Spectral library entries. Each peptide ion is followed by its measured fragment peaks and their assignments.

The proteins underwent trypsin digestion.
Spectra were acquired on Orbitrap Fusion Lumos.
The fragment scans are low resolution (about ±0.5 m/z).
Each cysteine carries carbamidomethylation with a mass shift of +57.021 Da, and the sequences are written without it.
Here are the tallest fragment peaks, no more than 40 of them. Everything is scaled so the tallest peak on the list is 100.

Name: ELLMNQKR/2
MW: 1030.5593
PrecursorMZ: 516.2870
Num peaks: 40
113.34 8
119.31 7
120.15 8
129.30 14
167.04 13
169.02 8
175.14 22 y1
185.11 8
197.08 18
200.03 9
211.25 15
215.21 85 a2
217.26 15
231.35 8
243.15 62 b2
252.28 9
258.28 9
275.39 7
303.33 9 y2
338.40 29
356.21 11 b3
368.03 10
395.35 26 y6^2
400.02 7
422.67 11
431.41 8
445.68 13
451.51 10
452.85 14
465.10 11
468.19 15
498.26 13
507.33 72 parent-18^2
528.30 19 y4-17
545.20 87 y4
590.19 10
659.36 22
676.30 100 y5
785.19 6
789.34 91 y6
Assignment confidence: confident, 99%

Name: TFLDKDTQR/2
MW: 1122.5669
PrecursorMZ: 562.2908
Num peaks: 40
101.31 5
110.14 5
120.14 9 Imm-F
129.17 15
167.16 9
175.04 13 y1
175.91 6
177.07 5
195.22 6
203.13 4
209.06 5
221.09 100 a2
226.01 7
233.10 7
239.14 28
244.19 5
249.11 51 b2
298.29 5
302.14 5
303.18 7 y2
310.17 13
315.53 7
324.26 8 y5^2
381.68 10 y6^2
404.30 38 y3
429.37 8 y7-18^2
438.22 44 y7^2
481.64 6
511.71 29 y8^2
519.28 20 y4
527.27 6
535.70 6
536.36 6
544.29 6
553.38 14 parent-18^2
647.34 45 y5
762.34 71 y6
814.38 24
875.43 77 y7
885.36 36
Assignment confidence: confident, 99%

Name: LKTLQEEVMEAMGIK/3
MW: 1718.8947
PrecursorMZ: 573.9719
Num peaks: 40
102.12 17
104.09 32 Imm-M
129.09 78 y1-18
130.07 19
147.15 33 y1
187.24 22
203.10 27
231.02 16
241.09 21
242.17 27 b2
259.06 26
260.22 21
261.17 19
317.17 47 y3
343.18 25 b3
353.18 16
371.20 21
389.27 25
422.05 24 b7^2
448.20 38 y4
449.22 18
454.29 17
455.35 17
456.24 22 b4
472.09 21
519.19 53 y5
520.20 29
584.28 16 b5
615.41 18
631.23 16 y6-17
648.32 97 y6
649.36 39 y6+i
713.32 35 b6
779.29 58 y7
780.47 100
825.42 18 b7-17
842.42 27 b7
843.40 36
878.45 33 y8
879.33 24
Assignment confidence: confident, 99%

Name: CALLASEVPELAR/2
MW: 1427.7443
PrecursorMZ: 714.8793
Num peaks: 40
113.10 4
129.01 4
133.18 6
141.14 7
175.12 9 y1
185.07 4
187.04 4
199.27 9
204.04 31 a2
214.02 4 b2-18
227.11 7
232.18 56 b2
246.17 4 y2
254.21 4
298.27 5
303.16 7
315.29 4
317.16 9 a3
340.14 5
345.11 100 b3
359.20 11 y3
369.28 5
371.13 4
387.16 4
411.24 5
416.15 6
428.19 5
430.23 4 a4
458.16 9 b4
501.40 3
529.22 5 b5
551.34 3
568.36 11 y5-17
585.33 38 y5
684.37 28 y6
813.34 16 y7
882.43 3 y8-18
900.41 55 y8
971.46 30 y9
1084.55 4 y10
Assignment confidence: confident, 99%

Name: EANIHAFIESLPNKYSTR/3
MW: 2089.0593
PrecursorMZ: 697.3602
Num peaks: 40
110.10 16 Imm-H
120.13 10 Imm-F
175.11 11 y1
183.03 10 b2-18
201.07 10 b2
209.03 15
212.23 15
297.15 15 b3-18
315.13 25 b3
356.15 10 y9^3
363.17 15 y3
424.76 25
433.36 40 y7^2
489.84 9 y8^2
526.15 32 y4
527.11 13 y4+i
565.33 16 b5
597.89 11 y10^2
598.92 9
636.32 19 b6
637.28 10
654.38 25 y5
655.36 12 y5+i
685.91 10
691.78 19
728.52 16
763.65 16 y13^2
764.29 9
765.16 15
766.39 10
768.34 17 y6
769.35 13
783.19 21
832.58 37
848.31 15
849.39 10
865.41 100 y7
866.36 74
867.61 13
879.54 9
Assignment confidence: confident, 99%

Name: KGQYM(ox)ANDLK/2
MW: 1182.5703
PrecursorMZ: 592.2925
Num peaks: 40
129.14 99 y1-18
130.12 54
147.08 96 y1
168.98 9 b2-17
175.08 15
186.12 23 b2
234.12 8
242.14 12 y2-18
252.17 9
260.16 100 y2
296.24 11 b3-18
314.17 14 b3
375.17 9 y3
378.12 9
382.63 12
422.19 9
430.69 12
449.21 20 a4
458.30 20
460.12 9 b4-17
462.39 12
496.54 8
528.37 11 y9^2
535.86 9
551.60 23
560.28 90 y5
560.96 12
574.26 30
575.23 21
583.54 20 parent-18^2
624.19 17 b5
643.20 11
707.29 8 y6
806.39 23
843.24 13
860.34 81
870.38 19 y7
907.30 9 b8-17
924.37 62 b8
991.37 15
Assignment confidence: confident, 99%